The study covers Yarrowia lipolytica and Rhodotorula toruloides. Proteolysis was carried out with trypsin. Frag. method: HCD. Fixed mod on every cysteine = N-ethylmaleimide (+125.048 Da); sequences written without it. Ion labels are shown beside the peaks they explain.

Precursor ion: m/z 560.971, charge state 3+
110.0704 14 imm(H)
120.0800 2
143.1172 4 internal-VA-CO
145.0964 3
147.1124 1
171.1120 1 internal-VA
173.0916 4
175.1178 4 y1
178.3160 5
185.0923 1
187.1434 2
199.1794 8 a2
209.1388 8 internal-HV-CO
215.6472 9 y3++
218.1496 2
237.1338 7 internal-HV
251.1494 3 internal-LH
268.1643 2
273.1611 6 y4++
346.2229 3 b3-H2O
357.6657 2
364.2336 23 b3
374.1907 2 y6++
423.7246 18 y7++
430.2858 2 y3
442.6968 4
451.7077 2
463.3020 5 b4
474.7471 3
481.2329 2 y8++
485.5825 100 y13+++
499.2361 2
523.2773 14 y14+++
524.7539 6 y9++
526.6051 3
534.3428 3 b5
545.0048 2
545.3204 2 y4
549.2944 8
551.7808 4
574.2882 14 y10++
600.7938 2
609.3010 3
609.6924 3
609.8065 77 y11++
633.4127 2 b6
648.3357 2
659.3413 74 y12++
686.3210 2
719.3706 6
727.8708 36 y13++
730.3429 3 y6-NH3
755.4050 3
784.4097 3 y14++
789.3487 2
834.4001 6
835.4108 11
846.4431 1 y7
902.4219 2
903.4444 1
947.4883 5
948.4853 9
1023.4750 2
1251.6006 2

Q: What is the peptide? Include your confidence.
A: LLHVAVSDVSDDVRR (99%)